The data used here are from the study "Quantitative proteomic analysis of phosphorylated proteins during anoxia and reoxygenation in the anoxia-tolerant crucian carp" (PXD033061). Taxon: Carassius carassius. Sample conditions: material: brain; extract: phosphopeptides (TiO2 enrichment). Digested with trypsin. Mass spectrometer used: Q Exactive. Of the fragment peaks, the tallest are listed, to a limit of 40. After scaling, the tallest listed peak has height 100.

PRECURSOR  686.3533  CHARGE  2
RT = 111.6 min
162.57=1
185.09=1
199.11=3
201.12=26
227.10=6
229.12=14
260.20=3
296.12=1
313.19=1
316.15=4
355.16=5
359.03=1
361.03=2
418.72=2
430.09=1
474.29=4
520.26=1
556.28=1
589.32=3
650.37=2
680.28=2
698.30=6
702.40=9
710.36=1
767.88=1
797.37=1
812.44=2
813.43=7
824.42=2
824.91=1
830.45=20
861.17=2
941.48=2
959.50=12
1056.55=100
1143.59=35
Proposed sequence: DLSPEQLDDVLK [99%]
Modifications: none; Theoretical neutral mass: 1370.6929 Da; Bond coverage: 8 of 11; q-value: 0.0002; Order taken from the database: D1-L2, D9-V10, L11-K12
Explained peaks: 185.09 = internal SP | 199.11 = internal PE-CO | 201.12 = a(2) | 227.10 = internal PE | 229.12 = b(2) | 260.20 = y(2) | 316.15 = b(3) | 355.16 = internal PEQ | 474.29 = y(4) | 520.26 = y(9)-NH3++ | 589.32 = y(5) | 698.30 = internal PEQLDD | 702.40 = y(6) | 812.44 = y(7)-H2O | 813.43 = y(7)-NH3 | 830.45 = y(7) | 941.48 = y(8)-H2O | 959.50 = y(8) | 1056.55 = y(9) | 1143.59 = y(10)